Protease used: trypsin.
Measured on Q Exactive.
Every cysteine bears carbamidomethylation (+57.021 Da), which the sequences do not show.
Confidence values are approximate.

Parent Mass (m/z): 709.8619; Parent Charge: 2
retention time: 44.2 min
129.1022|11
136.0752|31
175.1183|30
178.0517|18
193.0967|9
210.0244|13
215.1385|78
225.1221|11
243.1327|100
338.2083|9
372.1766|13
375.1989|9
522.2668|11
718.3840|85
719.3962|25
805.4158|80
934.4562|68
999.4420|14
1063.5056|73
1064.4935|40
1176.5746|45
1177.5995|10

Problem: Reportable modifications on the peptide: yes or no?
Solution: Nope.

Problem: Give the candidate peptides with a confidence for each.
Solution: ELLEESPVFAER (confidence 99%)

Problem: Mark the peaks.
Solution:
y1: 175.1183
y3: 375.1989
y4: 522.2668
y6: 718.3840
y7: 805.4158
y8: 934.4562
y9: 1063.5056
y10: 1176.5746
b2: 243.1327
b2-H2O: 225.1221
b3-H2O: 338.2083
a2: 215.1385
LEE internal: 372.1766

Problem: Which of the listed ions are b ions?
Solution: b2.

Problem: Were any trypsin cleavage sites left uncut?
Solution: There are none.